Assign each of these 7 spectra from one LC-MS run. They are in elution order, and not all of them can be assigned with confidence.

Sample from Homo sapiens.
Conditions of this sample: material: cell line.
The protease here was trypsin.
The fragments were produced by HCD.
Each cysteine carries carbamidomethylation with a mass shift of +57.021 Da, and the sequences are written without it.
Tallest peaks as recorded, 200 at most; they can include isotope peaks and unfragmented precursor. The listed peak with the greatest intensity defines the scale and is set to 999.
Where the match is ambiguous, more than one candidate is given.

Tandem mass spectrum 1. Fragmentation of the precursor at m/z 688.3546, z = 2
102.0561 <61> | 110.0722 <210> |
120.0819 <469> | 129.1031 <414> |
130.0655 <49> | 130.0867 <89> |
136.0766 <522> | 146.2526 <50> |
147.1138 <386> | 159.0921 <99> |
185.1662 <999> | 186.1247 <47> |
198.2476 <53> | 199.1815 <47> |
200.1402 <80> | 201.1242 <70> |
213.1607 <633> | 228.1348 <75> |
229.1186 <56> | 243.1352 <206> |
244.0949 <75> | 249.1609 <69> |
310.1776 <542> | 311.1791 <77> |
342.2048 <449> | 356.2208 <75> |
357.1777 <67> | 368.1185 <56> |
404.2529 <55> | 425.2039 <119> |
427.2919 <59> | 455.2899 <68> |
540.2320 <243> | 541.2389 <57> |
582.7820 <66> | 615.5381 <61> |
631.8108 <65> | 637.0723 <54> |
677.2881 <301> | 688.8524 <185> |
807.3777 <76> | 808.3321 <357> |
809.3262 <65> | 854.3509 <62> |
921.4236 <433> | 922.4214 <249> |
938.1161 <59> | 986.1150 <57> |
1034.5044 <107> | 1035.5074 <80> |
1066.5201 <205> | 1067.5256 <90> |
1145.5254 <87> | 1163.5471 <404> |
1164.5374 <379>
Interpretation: LVELLMHN[+0.9840]DYK
Estimated probability: 99%
Could also be: none found
Elemental formula: C62H98N14O19S; Monoisotopic mass: 1374.6853 Da; Error: +6.8 ppm; Bond coverage: 10 of 10; Order not shown by the fragments: none
Assigned peaks: 102.06 immonium E, 110.07 immonium H, 129.10 y(1)-H2O, 130.09 y(1)-NH3, 136.08 immonium Y, 147.11 y(1), 185.17 a(2), 201.12 internal VE-CO, 213.16 b(2), 229.12 internal VE, 243.14 internal EL, 310.18 y(2), 311.18 y(2) iso1, 342.20 b(3), 356.22 internal ELL, 425.20 y(3), 427.29 a(4), 455.29 b(4), 540.23 y(4), 541.24 y(4) iso1, 631.81 y(10)²⁺, 677.29 y(5), 808.33 y(6), 921.42 y(7), 922.42 y(7) iso1, 1034.50 y(8), 1035.51 y(8) iso1, 1066.52 b(9), 1067.53 b(9) iso1, 1145.53 y(9)-H2O, 1163.55 y(9)

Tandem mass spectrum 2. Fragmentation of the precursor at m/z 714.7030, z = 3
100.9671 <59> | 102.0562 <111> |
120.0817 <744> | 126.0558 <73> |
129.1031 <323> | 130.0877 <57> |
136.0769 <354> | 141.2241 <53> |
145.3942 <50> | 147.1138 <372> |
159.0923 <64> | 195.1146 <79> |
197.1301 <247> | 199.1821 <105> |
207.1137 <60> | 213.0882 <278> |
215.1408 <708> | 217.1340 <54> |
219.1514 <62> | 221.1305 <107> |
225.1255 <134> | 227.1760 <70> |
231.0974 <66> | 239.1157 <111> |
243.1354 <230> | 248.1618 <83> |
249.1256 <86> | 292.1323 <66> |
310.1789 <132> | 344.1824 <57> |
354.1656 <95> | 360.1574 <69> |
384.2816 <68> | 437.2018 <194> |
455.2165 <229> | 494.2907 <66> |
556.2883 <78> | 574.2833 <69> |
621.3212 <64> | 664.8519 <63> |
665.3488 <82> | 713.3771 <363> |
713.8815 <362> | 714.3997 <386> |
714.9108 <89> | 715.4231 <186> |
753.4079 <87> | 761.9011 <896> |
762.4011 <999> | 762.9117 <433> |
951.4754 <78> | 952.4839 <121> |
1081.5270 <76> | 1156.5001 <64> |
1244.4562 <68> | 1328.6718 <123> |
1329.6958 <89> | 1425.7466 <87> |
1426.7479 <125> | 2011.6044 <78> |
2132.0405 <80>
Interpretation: ELETFPPPEDLHDKFVTK
Estimated probability: 90%
Could also be: none found
Elemental formula: C99H148N22O31; Monoisotopic mass: 2141.0681 Da; Error: +8.9 ppm; Bond coverage: 6 of 17; Taxon: Homo sapiens; Order not shown by the fragments: E1-L2, E3-F5, P8-V16
Assigned peaks: 102.06 a(1), 120.08 immonium F, 129.10 y(1)-H2O, 130.09 y(1)-NH3, 147.11 y(1), 195.11 internal PP, 213.09 internal ET-H2O, 215.14 a(2), 221.13 internal TF-CO, 225.13 b(2)-H2O, 231.10 internal ET, 243.14 b(2), 248.16 y(2), 249.13 internal TF, 344.18 a(3), 354.17 b(3)-H2O, 455.22 b(4)-H2O, 664.85 y(11)²⁺, 665.35 y(11)²⁺ iso1, 761.90 y(13)²⁺, 762.40 y(13)²⁺ iso1, 1425.75 y(12), 1426.75 y(12) iso1

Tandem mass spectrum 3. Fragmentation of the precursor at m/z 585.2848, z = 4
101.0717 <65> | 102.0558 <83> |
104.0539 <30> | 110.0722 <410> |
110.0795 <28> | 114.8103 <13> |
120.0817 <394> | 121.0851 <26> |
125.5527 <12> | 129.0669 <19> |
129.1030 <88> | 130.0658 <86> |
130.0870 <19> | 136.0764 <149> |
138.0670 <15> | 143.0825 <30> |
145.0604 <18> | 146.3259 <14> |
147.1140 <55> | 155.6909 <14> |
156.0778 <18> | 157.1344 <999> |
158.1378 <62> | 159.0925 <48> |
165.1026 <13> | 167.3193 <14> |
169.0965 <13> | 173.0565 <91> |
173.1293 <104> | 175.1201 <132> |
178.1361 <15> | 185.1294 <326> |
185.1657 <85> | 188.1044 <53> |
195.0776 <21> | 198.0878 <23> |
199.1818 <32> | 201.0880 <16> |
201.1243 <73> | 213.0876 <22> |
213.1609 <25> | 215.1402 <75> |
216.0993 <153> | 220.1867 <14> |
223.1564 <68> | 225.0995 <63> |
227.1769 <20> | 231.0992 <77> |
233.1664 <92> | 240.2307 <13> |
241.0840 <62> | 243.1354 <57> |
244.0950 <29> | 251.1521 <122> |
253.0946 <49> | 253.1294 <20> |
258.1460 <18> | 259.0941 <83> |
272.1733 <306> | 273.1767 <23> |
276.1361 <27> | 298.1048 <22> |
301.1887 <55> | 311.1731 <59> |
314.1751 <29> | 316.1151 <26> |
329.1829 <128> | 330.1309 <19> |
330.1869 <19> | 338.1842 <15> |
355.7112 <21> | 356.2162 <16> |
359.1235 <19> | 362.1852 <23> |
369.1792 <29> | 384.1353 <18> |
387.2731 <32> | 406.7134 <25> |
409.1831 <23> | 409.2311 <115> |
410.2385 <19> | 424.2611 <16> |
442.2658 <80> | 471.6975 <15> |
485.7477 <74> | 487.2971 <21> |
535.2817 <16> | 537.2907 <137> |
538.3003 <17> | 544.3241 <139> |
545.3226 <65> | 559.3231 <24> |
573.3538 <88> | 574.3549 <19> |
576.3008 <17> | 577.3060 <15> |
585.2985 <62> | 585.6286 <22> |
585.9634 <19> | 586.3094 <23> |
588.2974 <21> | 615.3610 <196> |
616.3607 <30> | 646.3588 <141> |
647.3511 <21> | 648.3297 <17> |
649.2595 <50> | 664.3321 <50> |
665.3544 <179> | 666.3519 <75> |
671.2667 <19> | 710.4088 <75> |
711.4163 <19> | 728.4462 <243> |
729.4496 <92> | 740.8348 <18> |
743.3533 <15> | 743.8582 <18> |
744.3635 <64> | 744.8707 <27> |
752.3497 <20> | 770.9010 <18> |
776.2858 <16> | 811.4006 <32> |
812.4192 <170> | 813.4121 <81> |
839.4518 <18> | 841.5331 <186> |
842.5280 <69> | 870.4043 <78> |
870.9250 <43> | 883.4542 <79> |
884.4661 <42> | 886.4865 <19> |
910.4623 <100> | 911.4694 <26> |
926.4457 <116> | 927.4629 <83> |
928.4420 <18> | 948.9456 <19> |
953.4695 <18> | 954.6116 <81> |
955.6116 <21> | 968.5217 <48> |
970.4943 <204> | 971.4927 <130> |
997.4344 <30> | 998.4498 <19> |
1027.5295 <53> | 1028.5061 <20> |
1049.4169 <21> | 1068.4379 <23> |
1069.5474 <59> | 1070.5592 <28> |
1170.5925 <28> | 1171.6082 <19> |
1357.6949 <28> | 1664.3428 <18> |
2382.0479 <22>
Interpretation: AIEEGVN[+0.9840]HMWTVSAFQQHPR
Estimated probability: 99%
Could also be: none found
Elemental formula: C103H152N30O31S; Monoisotopic mass: 2337.0960 Da; Error: +6.0 ppm; Bond coverage: 14 of 19; Order not shown by the fragments: A1-I2, E4-V6, N7-H8, M9-W10
Assigned peaks: 101.07 immonium Q, 102.06 immonium E, 104.05 immonium M, 110.07 immonium H, 120.08 immonium F, 121.09 immonium F iso1, 157.13 a(2), 158.14 a(2) iso1, 159.09 immonium W, 173.13 internal TV-CO, 175.12 y(1), 185.13 b(2), 201.12 internal TV, 215.14 internal IE-CO, 225.10 internal N[+0.9840]H-CO, 231.10 internal EE-CO, 241.08 internal EE-H2O, 243.14 internal IE, 253.09 internal N[+0.9840]H, 258.15 internal VSA, 259.09 internal EE, 272.17 y(2), 273.18 y(2) iso1, 276.14 internal FQ, 298.10 internal EEG-H2O, 314.18 b(3), 316.12 internal EEG, 384.14 internal N[+0.9840]HM, 406.71 y(6)²⁺, 409.18 internal GVN[+0.9840]H, 409.23 y(3), 410.24 y(3) iso1, 485.75 y(8)²⁺, 535.28 y(9)²⁺, 537.29 y(4), 648.33 y(5)-NH3, 665.35 y(5), 666.35 y(5) iso1, 744.36 y(12)²⁺, 744.87 y(12)²⁺ iso1, 812.42 y(6), 870.40 y(14)²⁺, 883.45 y(7), 953.47 y(8)-NH3, 970.49 y(8), 971.49 y(8) iso1, 1069.55 y(9), 1070.56 y(9) iso1, 1170.59 y(10)

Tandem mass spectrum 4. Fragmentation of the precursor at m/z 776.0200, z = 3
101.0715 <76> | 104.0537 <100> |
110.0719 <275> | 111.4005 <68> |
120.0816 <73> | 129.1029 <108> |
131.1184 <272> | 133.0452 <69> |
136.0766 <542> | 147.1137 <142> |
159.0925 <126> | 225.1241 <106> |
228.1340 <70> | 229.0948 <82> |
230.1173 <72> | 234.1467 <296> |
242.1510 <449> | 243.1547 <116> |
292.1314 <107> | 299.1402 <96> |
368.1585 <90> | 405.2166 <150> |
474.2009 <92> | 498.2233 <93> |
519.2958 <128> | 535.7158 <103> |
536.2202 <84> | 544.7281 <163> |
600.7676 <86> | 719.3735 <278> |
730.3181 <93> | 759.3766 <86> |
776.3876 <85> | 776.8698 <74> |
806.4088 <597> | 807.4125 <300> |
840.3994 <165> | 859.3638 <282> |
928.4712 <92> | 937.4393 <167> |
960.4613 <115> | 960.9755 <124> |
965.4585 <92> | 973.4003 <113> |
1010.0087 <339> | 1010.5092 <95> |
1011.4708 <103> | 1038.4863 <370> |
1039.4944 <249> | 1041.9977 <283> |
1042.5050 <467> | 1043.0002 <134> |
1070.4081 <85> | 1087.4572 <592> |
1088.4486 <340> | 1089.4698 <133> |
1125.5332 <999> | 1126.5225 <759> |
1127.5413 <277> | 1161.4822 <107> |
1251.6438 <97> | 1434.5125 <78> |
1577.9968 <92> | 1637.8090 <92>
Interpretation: ETHFDTQNN[+0.9840]ISTMSAEWVSK
Estimated probability: 65%
Could also be: ETHFDTQNNISTMSAEWVSK isolated at M+1 (20%); ETHFDTQN[+0.9840]NISTMSAEWVSK (10%)
Taxon: Homo sapiens
Assigned peaks under the best match: 101.07 immonium Q, 104.05 immonium M, 110.07 immonium H, 120.08 immonium F, 129.10 y(1)-H2O, 147.11 y(1), 159.09 immonium W, 234.15 y(2), 368.16 b(3), 474.20 internal SAEW, 519.30 y(4), 535.72 b(9)-H2O²⁺, 536.22 b(9)-H2O²⁺ iso1, 544.73 b(9)²⁺, 719.37 y(6), 806.41 y(7), 807.41 y(7) iso1, 859.36 b(7), 937.44 y(8), 973.40 b(8), 1038.49 y(9), 1039.49 y(9) iso1, 1125.53 y(10)

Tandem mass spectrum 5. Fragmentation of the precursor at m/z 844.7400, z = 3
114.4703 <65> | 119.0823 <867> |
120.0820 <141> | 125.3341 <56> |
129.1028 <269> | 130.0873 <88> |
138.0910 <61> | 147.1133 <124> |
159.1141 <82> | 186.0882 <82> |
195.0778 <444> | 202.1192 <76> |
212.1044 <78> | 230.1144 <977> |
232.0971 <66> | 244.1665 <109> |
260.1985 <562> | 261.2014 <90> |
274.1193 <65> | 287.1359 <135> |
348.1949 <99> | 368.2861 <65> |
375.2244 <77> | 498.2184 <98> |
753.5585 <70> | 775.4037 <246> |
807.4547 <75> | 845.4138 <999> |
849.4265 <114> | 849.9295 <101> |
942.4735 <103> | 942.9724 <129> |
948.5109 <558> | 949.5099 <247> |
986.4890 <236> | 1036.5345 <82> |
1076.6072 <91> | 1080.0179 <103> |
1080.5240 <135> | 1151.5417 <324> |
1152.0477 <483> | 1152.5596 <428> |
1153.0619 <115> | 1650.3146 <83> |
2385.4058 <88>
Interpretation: TQGSSTSWFGSN[+0.9840]QSKPEFTVDLK
Estimated probability: 55%
Could also be: TQGSSTSWFGSNQ[+0.9840]SKPEFTVDLK (35%); anything else (10%)
Taxon: Homo sapiens
Assigned peaks under the best match: 120.08 immonium F, 129.10 y(1)-H2O, 130.09 y(1)-NH3, 147.11 y(1), 186.09 internal QG, 202.12 a(2), 212.10 b(2)-H2O, 230.11 b(2), 260.20 y(2), 261.20 y(2) iso1, 274.12 internal SW, 287.14 b(3), 348.19 internal FTV, 375.22 y(3), 849.43 y(15)²⁺, 849.93 y(15)²⁺ iso1, 942.47 y(16)²⁺, 942.97 y(16)²⁺ iso1, 948.51 y(8), 949.51 y(8) iso1, 1076.61 y(9), 1080.02 y(19)²⁺, 1080.52 y(19)²⁺ iso1

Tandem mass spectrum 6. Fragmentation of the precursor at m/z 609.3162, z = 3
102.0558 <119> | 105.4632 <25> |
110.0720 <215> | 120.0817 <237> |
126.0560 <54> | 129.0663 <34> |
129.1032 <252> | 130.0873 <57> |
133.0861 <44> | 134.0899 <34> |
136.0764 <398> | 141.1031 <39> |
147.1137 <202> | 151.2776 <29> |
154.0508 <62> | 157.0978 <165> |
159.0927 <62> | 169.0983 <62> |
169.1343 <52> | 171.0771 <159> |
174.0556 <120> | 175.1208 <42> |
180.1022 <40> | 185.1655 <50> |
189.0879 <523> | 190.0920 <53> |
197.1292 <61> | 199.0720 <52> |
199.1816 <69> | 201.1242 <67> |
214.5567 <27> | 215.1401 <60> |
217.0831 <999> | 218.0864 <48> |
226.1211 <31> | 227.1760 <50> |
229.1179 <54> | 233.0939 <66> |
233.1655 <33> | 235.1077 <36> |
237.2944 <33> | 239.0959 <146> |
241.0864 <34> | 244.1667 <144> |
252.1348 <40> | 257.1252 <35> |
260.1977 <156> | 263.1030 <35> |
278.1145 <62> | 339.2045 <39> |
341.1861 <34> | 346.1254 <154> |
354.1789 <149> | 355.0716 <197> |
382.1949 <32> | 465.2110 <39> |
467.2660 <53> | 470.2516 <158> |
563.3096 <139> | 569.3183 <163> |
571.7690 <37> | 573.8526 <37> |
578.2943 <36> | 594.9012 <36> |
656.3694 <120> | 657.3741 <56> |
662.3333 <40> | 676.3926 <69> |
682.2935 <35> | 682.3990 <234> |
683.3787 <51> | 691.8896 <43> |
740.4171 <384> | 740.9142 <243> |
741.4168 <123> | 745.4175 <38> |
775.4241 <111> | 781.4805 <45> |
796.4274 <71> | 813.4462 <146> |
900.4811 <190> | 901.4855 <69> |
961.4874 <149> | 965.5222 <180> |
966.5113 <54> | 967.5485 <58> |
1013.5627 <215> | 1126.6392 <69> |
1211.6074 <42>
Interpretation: SEEPAGQILSHLSSELK isolated at M+1
Estimated probability: 90%
Could also be: none found
Elemental formula: C78H129N21O29; Monoisotopic mass: 1823.9265 Da; Bond coverage: 12 of 16; Taxon: Homo sapiens; Order not shown by the fragments: S1-E2, G6-Q7, S13-E15
Assigned peaks: 102.06 immonium E, 110.07 immonium H, 129.07 internal AG, 129.10 y(1)-H2O, 130.09 y(1)-NH3, 141.10 internal PA-CO, 147.11 y(1), 169.10 internal PA, 189.09 a(2), 190.09 a(2) iso1, 199.07 b(2)-H2O, 199.18 internal IL-CO, 201.12 internal LS, 217.08 b(2), 218.09 b(2) iso1, 226.12 internal PAG, 227.18 internal IL, 257.13 internal AGQ, 260.20 y(2), 346.13 b(3), 354.18 internal PAGQ, 467.27 internal PAGQI, 563.31 y(5), 656.37 y(12)²⁺, 676.39 y(6), 683.38 y(13)-NH3²⁺, 691.89 y(13)²⁺, 740.42 y(14)²⁺, 740.91 y(14)²⁺ iso1, 741.42 y(14)²⁺ iso2, 796.43 y(7)-NH3, 813.45 y(7), 900.48 y(8), 901.49 y(8) iso1, 1013.56 y(9), 1126.64 y(10)

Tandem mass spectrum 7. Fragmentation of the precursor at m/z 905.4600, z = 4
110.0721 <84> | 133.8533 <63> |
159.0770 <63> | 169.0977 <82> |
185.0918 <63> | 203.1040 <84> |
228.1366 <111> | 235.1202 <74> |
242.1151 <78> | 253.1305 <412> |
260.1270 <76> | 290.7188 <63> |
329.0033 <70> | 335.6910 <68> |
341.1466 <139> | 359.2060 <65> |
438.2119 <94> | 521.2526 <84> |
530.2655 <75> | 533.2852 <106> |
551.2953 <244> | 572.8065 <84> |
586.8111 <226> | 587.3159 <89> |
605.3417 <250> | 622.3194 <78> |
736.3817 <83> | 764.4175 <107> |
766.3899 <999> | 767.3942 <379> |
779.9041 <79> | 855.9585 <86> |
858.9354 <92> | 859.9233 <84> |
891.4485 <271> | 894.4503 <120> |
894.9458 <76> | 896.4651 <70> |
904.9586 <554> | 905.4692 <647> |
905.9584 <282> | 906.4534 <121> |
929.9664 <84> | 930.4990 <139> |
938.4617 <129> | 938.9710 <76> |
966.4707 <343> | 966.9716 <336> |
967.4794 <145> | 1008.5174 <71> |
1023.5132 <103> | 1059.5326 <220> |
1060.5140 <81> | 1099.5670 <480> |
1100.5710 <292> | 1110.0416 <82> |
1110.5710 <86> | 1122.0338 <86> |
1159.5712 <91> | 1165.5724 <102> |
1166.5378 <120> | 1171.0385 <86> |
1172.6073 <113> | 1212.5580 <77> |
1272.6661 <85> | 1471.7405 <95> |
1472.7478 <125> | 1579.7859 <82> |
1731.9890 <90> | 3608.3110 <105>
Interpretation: AQHTLPQDPAIVQ[+0.9840]SSLGSASASPFQPHVPYSPFR
Estimated probability: 80%
Could also be: AQHTLPQDPAIVQSSLGSASASPFQPHVPYSPFR isolated at M+1 (10%)
Taxon: Homo sapiens
Assigned peaks under the best match: 110.07 immonium H, 159.08 internal SA, 169.10 internal PA, 185.09 internal SP, 235.12 internal PH, 341.15 internal PQD, 438.21 b(4), 521.25 b(10)-H2O²⁺, 530.27 b(10)²⁺, 533.29 b(5)-H2O, 551.30 b(5), 586.81 b(11)²⁺, 587.32 b(11)²⁺ iso1, 622.32 internal PQDPAI, 736.38 y(12)²⁺, 766.39 y(6), 767.39 y(6) iso1, 779.90 y(13)²⁺, 858.94 y(15)²⁺, 891.45 b(8), 894.45 y(16)²⁺, 894.95 y(16)²⁺ iso1, 966.47 y(18)²⁺, 966.97 y(18)²⁺ iso1, 967.48 y(18)²⁺ iso2, 1023.51 y(29)³⁺, 1059.53 b(10), 1099.57 y(9), 1100.57 y(9) iso1, 1110.04 y(21)²⁺, 1165.57 y(22)-H2O²⁺, 1172.61 b(11), 1471.74 y(12), 1472.75 y(12) iso1